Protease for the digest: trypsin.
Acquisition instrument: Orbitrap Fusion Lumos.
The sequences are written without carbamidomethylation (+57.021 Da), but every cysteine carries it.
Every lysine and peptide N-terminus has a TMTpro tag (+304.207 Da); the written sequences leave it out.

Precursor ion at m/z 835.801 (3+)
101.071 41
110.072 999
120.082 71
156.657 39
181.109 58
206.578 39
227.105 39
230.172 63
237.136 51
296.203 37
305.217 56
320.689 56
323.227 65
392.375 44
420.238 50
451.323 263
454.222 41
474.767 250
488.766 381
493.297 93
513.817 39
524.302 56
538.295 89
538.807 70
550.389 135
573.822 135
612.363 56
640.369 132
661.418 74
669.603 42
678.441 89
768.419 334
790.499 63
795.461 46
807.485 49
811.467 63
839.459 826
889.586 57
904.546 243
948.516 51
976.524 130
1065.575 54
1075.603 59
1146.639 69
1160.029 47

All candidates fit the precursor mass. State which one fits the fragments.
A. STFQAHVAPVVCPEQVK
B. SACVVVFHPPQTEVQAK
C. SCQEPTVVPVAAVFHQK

STFQAHVAPVVCPEQVK, listed as A.

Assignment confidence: 99%
Peaks accounted for:
imm(Q): 101.071
imm(H): 110.072
imm(F): 120.082
internal-PE: 227.105
internal-HV: 237.136
intact tag: 305.217
y(1): 451.323
b(6)²⁺: 488.766
b(2): 493.297
b(7)²⁺: 538.295
y(2): 550.389
b(8)²⁺: 573.822
a(3): 612.363
b(3): 640.369
y(3)-NH3: 661.418
y(3): 678.441
b(4): 768.419
y(4): 807.485
a(5): 811.467
b(5): 839.459
y(5): 904.546
b(6): 976.524
b(7): 1075.603
b(8): 1146.639